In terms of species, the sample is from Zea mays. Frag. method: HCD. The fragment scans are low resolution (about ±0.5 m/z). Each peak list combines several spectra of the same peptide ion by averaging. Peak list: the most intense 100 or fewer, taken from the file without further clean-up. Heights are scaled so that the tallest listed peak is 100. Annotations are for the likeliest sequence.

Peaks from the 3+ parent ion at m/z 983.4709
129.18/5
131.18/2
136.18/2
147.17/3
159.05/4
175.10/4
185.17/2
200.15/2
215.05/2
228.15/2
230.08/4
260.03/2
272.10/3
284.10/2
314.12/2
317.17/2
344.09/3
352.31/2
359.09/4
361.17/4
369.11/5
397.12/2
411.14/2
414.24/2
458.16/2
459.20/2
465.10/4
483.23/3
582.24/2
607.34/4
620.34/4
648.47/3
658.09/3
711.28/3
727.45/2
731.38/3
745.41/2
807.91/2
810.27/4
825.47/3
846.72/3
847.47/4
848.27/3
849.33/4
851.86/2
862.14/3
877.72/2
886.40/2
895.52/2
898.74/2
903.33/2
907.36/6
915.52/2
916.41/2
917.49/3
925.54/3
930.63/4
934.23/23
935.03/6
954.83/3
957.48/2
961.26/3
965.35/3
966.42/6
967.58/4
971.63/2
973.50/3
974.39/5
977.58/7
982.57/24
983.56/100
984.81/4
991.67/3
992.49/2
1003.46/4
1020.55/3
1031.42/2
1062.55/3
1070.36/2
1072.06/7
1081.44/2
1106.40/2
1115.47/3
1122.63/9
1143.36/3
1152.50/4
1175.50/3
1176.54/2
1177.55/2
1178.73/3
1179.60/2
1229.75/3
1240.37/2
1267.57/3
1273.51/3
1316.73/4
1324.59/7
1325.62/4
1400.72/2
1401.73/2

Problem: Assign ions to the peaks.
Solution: 175.10 (y1+), 272.10 (y2+), 369.11 (y3+), 185.17 (y3++), 483.23 (y4+), 582.24 (y5+), 711.28 (y6+), 810.27 (y7+), 966.42 (y9+), 1081.44 (y10+), 1152.50 (y11+), 1267.57 (y12+), 1324.59 (y13+), 731.38 (y14++), 825.47 (y16++), 917.49 (y18++), 1003.46 (y20++), 1072.06 (y21++), 1122.63 (y22++), 1229.75 (y24++), 1273.51 (y25++), 1316.73 (y26++), 159.05 (b2+), 230.08 (b3+), 1115.47 (b12+), 898.74 (b19++), 934.23 (b20++), 1020.55 (b22++), 1070.36 (b23++), 977.58 (precursor-H2O+++), 967.58 (y9+ 13C), 1325.62 (y13+ 13C)

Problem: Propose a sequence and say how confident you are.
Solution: SAASSSTLTHGDIASTHGDADGVVEVNPPR
Confidence: high, 99%

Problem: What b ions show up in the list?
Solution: b2, b3, b12, b19, b20, b22 and b23.

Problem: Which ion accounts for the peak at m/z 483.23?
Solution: The peak at m/z 483.23 is y4+: the last 4 residues (NPPR), charge 1+.

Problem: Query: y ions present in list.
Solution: y1, y2, y3, y4, y5, y6, y7, y9, y10, y11, y12, y13, y14, y16, y18, y20, y21, y22, y24, y25 and y26.